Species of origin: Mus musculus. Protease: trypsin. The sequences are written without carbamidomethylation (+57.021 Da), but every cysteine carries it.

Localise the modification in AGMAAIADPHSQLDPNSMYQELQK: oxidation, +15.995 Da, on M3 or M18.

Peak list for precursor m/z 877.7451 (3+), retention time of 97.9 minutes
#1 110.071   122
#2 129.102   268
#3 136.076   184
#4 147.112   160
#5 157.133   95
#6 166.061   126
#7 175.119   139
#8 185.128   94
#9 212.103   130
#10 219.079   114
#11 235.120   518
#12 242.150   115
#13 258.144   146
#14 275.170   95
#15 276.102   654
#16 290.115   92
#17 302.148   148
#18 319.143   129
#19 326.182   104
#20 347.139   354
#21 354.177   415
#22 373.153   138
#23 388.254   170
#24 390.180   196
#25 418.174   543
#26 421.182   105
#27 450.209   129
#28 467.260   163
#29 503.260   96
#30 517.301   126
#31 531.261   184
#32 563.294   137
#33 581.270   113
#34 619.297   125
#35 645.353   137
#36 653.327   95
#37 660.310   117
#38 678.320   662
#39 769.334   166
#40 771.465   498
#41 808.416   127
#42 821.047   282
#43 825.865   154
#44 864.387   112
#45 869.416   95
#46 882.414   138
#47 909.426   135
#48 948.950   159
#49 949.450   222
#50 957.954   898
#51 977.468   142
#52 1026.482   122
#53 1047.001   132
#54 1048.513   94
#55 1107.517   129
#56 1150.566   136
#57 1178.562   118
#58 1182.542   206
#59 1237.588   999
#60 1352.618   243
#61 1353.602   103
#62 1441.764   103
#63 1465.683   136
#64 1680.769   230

With the modification on M3 there is a fit to b3 at 276.102, y16(2+) at 957.954 and y10 at 1237.588; with it on M18 there is not. So it is M3: AGM[Oxidation]AAIADPHSQLDPNSMYQELQK.

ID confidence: very high
Annotation:
147.112 y1
275.170 y2
388.254 y3
517.301 y4
645.353 y5
808.416 y6
1026.482 y8
1237.588 y10
619.297 y10(2+)
1352.618 y11
1465.683 y12
1680.769 y14
909.426 y15(2+)
957.954 y16(2+)
1107.517 y19(2+)
1178.562 y21(2+)
276.102 b3
347.139 b4
418.174 b5
531.261 b6
129.102 y1-H2O
258.144 y2-NH3
948.950 y16-H2O(2+)
949.450 y16-NH3(2+)
212.103 b3-CH4SO
354.177 b5-CH4SO
467.260 b6-CH4SO
653.327 b8-CH4SO
319.143 a4
390.180 a5
503.260 a6
157.133 AI-CO internal
185.128 AI internal
219.079 M[Oxidation]A internal
235.120 PH internal
242.150 QL internal
290.115 M[Oxidation]AA internal
421.182 ADPH internal
450.209 PHSQ internal
563.294 PHSQL internal
678.320 PHSQLD internal
110.071 imm(H)
136.076 imm(Y)